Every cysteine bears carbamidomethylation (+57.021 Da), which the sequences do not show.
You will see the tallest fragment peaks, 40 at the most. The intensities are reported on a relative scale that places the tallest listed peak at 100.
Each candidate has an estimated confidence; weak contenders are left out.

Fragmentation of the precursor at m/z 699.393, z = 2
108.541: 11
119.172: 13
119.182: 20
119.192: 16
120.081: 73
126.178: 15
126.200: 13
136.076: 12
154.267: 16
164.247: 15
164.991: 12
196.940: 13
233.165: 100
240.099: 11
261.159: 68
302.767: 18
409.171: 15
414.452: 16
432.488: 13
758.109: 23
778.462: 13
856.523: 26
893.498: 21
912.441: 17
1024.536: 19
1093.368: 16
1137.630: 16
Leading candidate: LFIMDLLEYLK
Confidence: probable
Alternative assignments: none close
Molecular formula: C68H108N12O17S
Explained intensity: 52%
Bonds covered: 4 of 10
Observed mass: 1396.771 Da
Order not shown by the fragments: L1-F2, L6-K11
Fragment assignments: 778.462 -> y(6)+, 893.498 -> y(7)+, 1024.536 -> y(8)+, 1137.630 -> y(9)+, 261.159 -> b(2)+, 233.165 -> a(2)+, 120.081 -> immonium F, 136.076 -> immonium Y

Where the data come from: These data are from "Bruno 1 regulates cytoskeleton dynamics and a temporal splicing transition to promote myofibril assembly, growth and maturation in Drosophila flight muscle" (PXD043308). The origin of the sample is Drosophila melanogaster. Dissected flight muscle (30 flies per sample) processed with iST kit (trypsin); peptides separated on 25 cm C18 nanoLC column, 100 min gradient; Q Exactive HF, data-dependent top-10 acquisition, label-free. Recorded for this sample: material: flight muscle. Proteins were digested with trypsin. The fragmentation method was HCD, and the measurements were made on Q Exactive HF.